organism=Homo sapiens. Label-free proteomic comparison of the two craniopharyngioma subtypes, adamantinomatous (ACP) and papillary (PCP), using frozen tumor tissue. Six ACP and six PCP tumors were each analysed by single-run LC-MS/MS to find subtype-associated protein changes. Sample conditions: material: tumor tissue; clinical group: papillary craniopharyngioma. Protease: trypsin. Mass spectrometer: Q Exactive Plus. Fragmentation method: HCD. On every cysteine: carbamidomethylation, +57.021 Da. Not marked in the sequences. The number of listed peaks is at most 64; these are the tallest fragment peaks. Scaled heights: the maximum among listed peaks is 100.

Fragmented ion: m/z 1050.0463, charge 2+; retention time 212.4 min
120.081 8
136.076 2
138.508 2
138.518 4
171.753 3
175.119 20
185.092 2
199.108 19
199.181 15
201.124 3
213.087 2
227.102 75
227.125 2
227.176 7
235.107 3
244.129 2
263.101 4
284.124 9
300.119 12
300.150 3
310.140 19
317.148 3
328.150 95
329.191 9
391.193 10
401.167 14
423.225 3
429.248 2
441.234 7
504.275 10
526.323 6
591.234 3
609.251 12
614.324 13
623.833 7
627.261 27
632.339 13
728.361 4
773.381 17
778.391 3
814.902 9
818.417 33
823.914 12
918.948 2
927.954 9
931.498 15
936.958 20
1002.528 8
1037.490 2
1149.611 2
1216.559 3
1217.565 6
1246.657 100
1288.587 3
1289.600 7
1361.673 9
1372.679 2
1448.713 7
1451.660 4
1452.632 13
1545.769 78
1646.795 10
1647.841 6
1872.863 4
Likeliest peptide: LLPETPSDPFAIWQITDR
Estimated confidence: confident
Competing matches: none found
Chemical formula: C97H147N23O29 | Calculated mass: 2098.0735 Da | Precursor mass error: +2.2 ppm | Intensity explained: 84% | Bond coverage: 14 of 17 | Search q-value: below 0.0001 | From protein: Collagen alpha-1(XII) chain (COL12A1, Q99715) | Location: 2585-2602 | Neutral mass: 2098.078 Da | Residues whose order the peaks leave open: P3-E4, T16-D17
Annotated peaks: y10 (1246.66) | int. PET (328.15) | y13 (1545.77) | int. PE (227.10) | y6 (818.42) | int. PETPSD (627.26) | y16^2 (936.96) | y1 (175.12) | int. TP (199.11) | int. PET-H2O (310.14) | y13^2 (773.38) | a2 (199.18) | y7 (931.50) | int. TPSD (401.17) | y5-H2O (614.32) | y5 (632.34) | y14^2 (823.91) | int. PSD (300.12) | y14 (1646.80) | y4 (504.28) | y3 (391.19) | y16-H2O^2 (927.95) | y11 (1361.67) | y14-H2O^2 (814.90) | y8 (1002.53) | imm F (120.08) | y12 (1448.71) | int. LPET (441.23) | y10^2 (623.83) | b2 (227.18) | int. PFAI (429.25) | int. PS (185.09) | y9 (1149.61) | int. DP (213.09)